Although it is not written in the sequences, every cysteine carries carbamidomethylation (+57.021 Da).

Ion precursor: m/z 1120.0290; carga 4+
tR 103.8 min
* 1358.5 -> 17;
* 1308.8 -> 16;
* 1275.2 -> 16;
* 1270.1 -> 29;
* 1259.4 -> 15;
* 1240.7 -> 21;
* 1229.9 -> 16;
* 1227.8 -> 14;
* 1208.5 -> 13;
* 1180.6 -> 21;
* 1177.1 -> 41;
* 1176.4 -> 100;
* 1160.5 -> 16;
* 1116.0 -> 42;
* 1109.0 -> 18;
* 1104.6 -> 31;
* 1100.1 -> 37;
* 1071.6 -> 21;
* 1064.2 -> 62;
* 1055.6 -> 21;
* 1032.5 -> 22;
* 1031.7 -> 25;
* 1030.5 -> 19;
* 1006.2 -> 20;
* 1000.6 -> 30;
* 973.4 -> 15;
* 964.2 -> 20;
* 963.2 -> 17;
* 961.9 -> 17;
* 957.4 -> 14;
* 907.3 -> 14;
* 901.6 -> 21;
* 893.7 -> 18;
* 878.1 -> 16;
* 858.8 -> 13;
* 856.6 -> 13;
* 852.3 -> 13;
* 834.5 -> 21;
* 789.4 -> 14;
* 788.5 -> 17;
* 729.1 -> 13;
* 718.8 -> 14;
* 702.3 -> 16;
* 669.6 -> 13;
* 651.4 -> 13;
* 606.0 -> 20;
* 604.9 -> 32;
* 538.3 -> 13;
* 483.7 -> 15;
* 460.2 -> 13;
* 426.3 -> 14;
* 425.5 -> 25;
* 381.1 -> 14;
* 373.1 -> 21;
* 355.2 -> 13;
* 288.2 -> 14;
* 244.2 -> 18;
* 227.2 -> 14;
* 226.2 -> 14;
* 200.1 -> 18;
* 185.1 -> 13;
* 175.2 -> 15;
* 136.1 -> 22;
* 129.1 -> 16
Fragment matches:
- 175.2: y1 +R
- 538.3: y4 +LYS
- 651.4: y5 +L
- 788.5: y6 +H
- 901.6: y7 +L
- 1000.6: y8 +V
- 1071.6: y9 +A
- 604.9: y10 2+ +H
- 669.6: y11 2+ +E
- 1176.4: y22 2+
- 963.2: y27 3+
- 373.1: b3 +ENE
- 1064.2: b18 2+
- 355.2: b3-H2O
- 244.2: b2 or y2-H2O
- 136.1: immonium Y
Candidate peptides: {"ENEAYWM[+15.9949]GPRPDEHGPEDPGGVDLYVGGVEHAVLHLLYSR": "high, 90%"}
Modifications: oxidation on M7 | Elemental formula: C199H290N54O63S | Matched intensity: 33% | Source protein: Leucine--tRNA ligase (leuS, A0R7H5) | Residues: 617-656 | Protein's organism: Mycolicibacterium smegmatis

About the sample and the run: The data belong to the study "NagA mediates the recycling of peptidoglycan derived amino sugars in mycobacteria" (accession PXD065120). Taxonomy: Mycolicibacterium smegmatis. Sample conditions: material: whole cells; medium: Middlebrook 7H9; time: mid-exponential phase (OD600 0.8); genotype: nagA deletion mutant. The protease here was trypsin. The instrument used was Orbitrap Fusion. Fragment tolerance: 0.5 m/z.